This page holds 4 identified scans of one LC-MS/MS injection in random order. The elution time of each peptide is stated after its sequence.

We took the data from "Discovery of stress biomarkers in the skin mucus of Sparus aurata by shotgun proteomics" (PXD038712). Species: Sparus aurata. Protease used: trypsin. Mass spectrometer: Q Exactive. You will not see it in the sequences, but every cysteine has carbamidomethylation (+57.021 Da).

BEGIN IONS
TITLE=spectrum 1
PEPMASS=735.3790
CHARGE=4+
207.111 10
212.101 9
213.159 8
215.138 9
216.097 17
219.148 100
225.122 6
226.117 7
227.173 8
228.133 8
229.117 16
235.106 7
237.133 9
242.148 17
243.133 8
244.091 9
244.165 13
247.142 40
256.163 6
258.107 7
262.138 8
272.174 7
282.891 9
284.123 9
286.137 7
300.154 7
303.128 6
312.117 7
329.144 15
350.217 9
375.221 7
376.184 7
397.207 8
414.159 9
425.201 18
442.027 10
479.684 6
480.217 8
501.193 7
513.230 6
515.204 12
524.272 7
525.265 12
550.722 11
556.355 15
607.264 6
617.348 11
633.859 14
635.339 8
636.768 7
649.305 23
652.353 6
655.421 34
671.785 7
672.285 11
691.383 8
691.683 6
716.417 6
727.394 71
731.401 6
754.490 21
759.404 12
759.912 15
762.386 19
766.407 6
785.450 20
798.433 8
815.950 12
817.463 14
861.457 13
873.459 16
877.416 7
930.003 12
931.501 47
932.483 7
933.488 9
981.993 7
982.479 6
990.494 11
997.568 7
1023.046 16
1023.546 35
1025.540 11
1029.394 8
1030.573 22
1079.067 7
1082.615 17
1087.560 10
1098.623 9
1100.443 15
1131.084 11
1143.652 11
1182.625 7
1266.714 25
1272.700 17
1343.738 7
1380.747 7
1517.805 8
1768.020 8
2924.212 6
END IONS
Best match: FVESNTSEWLDIHNPATNEVVGRVPK [fairly high, 90%]
Annotation: 219.148 y(6)+++, 247.142 b(2), 1023.546 y(18)++ isotope, 655.421 y(6), 1266.714 y(12), 754.490 y(7), 1023.046 y(18)++, 873.459 y(16)++, 759.912 y(14)++ isotope, 556.355 y(5), 633.859 y(12)++, 244.165 y(2), 815.950 y(15)++, 759.404 y(14)++, 930.003 y(17)++, 1131.084 y(20)++, 1087.560 y(19)++, 1098.623 y(10), 480.217 int(DIHN), 1517.805 y(14), 1079.067 y(19)-NH3++, 1380.747 y(13), 997.568 y(9), 376.184 b(3), 256.163 int(VVG), 303.128 int(SNT), 513.230 int(PATNE)
RT: 118.6 min

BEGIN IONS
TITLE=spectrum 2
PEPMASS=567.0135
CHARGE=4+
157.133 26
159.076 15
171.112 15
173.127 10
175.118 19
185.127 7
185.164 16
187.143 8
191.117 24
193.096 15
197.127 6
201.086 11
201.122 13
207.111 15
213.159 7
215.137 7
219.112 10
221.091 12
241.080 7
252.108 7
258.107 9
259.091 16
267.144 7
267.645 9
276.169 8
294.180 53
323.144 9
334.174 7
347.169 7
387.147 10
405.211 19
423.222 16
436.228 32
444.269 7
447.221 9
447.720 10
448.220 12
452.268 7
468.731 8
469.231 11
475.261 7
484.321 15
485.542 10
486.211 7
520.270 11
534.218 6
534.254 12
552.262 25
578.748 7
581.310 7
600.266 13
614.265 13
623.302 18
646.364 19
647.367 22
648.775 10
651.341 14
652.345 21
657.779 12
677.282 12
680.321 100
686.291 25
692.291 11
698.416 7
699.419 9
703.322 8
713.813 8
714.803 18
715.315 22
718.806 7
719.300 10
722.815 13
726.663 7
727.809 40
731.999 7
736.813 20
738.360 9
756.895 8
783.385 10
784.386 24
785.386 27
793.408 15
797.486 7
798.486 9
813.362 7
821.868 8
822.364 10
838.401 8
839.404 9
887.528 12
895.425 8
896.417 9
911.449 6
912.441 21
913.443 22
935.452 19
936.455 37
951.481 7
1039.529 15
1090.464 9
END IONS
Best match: ASFNHFDRDHSGTLGAEEFK [high, 99%]
Annotation: 680.321 y(6), 294.180 y(2), 727.809 b(13)-H2O++, 686.291 b(12)++, 552.262 y(4), 736.813 b(13)++, 405.211 y(3)-H2O, 623.302 y(5), 423.222 y(3), 159.076 b(2), 793.408 y(7), 614.265 b(10)++, 657.779 b(11)++, 677.282 b(12)-H2O++, 534.254 y(4)-H2O, 822.364 b(15)++ isotope, 648.775 b(11)-H2O++, 387.147 int(GAEE), 1090.464 b(9), 258.107 int(GAE), 276.169 y(2)-H2O, 821.868 b(15)++, 951.481 y(9), 486.211 int(SFNH), 731.999 y(19)+++
RT: 98.4 min

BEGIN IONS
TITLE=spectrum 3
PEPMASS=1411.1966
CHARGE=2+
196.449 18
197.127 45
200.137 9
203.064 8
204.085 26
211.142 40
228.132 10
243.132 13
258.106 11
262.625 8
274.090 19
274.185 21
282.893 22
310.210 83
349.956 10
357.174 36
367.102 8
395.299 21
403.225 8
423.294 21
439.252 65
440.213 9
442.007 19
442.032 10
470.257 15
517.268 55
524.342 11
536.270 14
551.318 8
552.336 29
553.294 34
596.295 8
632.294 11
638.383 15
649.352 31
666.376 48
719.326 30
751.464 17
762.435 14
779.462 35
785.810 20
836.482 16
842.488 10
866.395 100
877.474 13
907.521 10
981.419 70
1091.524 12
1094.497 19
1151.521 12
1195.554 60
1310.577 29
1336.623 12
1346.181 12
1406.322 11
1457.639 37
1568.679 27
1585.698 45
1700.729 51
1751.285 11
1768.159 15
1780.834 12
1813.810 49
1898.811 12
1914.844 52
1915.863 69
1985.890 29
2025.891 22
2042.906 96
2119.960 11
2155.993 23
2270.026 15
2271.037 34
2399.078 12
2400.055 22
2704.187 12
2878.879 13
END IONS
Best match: IPVLENLGATLDQFDTIDFSDNEVR [high, 99%]
Annotation: 866.395 y(7), 2042.906 y(18), 310.210 b(3), 981.419 y(8), 1915.863 y(16) isotope, 439.252 int(PVLE), 1195.554 y(10), 517.268 y(4), 1914.844 y(16), 1700.729 y(14), 1813.810 y(15), 666.376 b(6), 197.127 int(PV), 1585.698 y(13), 211.142 b(2), 1457.639 y(12), 357.174 int(LEN), 779.462 b(7), 2271.037 y(20) isotope, 553.294 int(PVLEN), 649.352 b(6)-NH3, 719.326 y(6), 1310.577 y(11), 1985.890 y(17), 552.336 b(5), 1568.679 y(13)-NH3, 2155.993 y(19), 2025.891 y(18)-NH3, 395.299 a(4), 274.185 y(2), 423.294 b(4), 1094.497 y(9), 751.464 a(7), 836.482 b(8), 470.257 int(LENL), 2270.026 y(20), 638.383 a(6), 762.435 b(7)-NH3, 243.132 int(LE), 2399.078 y(21), 632.294 y(5), 524.342 a(5), 907.521 b(9), 228.132 int(NL), 200.137 int(NL-CO), 403.225 y(3), 203.064 int(SD)
RT: 149.3 min

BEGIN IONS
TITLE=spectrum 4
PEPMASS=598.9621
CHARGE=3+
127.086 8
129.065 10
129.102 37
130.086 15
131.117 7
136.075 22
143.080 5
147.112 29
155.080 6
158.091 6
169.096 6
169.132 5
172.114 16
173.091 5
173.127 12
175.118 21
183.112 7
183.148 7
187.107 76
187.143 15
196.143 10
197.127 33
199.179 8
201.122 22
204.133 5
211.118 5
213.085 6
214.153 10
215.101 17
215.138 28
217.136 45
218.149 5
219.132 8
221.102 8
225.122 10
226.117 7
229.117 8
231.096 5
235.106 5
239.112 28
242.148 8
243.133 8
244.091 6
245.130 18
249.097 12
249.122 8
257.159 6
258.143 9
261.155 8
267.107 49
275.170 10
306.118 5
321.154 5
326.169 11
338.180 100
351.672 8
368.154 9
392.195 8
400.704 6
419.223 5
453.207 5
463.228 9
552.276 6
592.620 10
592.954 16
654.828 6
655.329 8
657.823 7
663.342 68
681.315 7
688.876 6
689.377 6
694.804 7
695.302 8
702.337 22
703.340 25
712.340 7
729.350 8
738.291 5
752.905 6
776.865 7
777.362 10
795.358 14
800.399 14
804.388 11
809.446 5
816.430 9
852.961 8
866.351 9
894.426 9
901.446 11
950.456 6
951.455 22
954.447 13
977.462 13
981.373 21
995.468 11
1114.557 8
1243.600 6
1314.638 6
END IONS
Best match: HETIAEGGVTHPIDYR [high, 99%]
Annotation: 338.180 y(2), 663.342 y(5), 267.107 b(2), 239.112 a(2), 136.075 immonium Y, 175.118 y(1), 592.954 prec-H2O+++, 795.358 b(8), 800.399 y(6), 977.462 b(10)-H2O, 249.097 b(2)-H2O, 995.468 b(10), 326.169 int(PID), 901.446 y(7), 258.143 int(GVT), 894.426 b(9), 463.228 b(4)-H2O, 368.154 b(3), 1114.557 y(10), 729.350 b(14)++, 392.195 y(6)-NH3++, 657.823 y(12)++, 681.315 b(6), 1243.600 y(11), 1314.638 y(12), 158.091 y(1)-NH3, 244.091 int(EGG), 400.704 y(6)++, 552.276 b(5), 453.207 y(3), 321.154 y(2)-NH3
RT: 56.7 min